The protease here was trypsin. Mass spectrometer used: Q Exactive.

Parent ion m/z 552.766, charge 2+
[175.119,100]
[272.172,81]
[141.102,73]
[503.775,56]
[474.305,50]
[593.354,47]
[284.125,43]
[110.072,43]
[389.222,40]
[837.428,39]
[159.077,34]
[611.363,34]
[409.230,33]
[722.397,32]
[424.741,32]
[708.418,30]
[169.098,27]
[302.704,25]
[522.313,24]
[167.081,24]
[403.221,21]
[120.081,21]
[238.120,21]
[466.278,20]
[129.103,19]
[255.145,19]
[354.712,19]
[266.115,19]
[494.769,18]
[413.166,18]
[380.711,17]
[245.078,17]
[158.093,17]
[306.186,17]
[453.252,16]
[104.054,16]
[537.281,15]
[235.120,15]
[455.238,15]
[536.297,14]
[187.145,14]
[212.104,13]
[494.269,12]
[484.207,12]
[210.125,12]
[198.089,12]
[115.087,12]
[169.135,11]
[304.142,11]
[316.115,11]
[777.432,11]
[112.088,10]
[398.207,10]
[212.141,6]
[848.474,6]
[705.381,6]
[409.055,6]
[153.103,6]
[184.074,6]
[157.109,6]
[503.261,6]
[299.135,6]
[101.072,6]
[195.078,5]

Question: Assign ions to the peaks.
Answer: {"y1 +R": 175.119, "y4 +SLV": 474.305, "y5 +H": 611.363, "y5^2+": 306.186, "y6 +P": 708.418, "y6^2+": 354.712, "b2 +TG": 159.077, "b6^2+": 316.115, "y1-18": 157.109, "y1-17": 158.093, "y5-18": 593.354, "y7-98": 777.432, "y7-98^2+": 389.222, "y8-98": 848.474, "y8-98^2+": 424.741, "y9-98^2+": 453.252, "b3-18": 212.104, "b4-98": 299.135, "prec-98^2+": 503.775, "PH internal": 235.120, "H immonium": 110.072, "R-17 immonium": 112.088}

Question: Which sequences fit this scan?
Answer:
1. TGAS[Phospho]PHSLVR (high, 99%)

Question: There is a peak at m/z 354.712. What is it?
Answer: m/z 354.712 is y6^2+: the last 6 residues (PHSLVR), charge 2+.